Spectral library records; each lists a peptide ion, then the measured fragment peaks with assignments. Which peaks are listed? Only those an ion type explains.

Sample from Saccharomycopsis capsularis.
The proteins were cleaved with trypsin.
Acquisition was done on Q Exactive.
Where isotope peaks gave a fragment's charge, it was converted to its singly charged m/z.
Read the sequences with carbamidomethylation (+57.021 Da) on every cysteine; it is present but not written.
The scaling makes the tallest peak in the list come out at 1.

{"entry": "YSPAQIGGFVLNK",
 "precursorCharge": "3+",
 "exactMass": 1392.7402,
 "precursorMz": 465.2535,
 "mz": [101.071,115.051,120.081,129.102,130.086,136.075,141.102,147.112,157.097,169.097,177.102,185.091,200.103,205.096,223.107,228.134,243.145,244.128,251.102,256.129,261.155,262.117,297.155,304.165,330.144,357.211,361.184,374.239,391.195,419.191,473.307,519.252,529.235,547.250,620.374,677.393,734.412],
 "rel_int": [0.27,0.04,1.00,0.48,0.20,0.70,0.25,0.25,0.08,0.37,0.17,0.04,0.08,0.18,0.32,0.07,0.09,0.18,0.19,0.13,0.55,0.33,0.96,0.13,0.12,0.06,0.16,0.50,0.08,0.21,0.30,0.05,0.06,0.23,0.08,0.17,0.47],
 "annotation": ["imm(Q)","int. GG","imm(F)","y1-H2O","y1-NH3","imm(Y)","int. PA-CO","y1","int. SP-CO","int. PA","int. GF-CO","int. SP","int. AQ","int. GF","a2","int. LN","y2-H2O","y2-NH3","b2","int. SPA","y2","int. GGF","int. PAQ","int. GFV","b3-H2O","y3-NH3","int. GGFV","y3","a4","b4","y4","a5","b5-H2O","b5","y5","y6","y7"]}
Confidence in the match: confident, 99%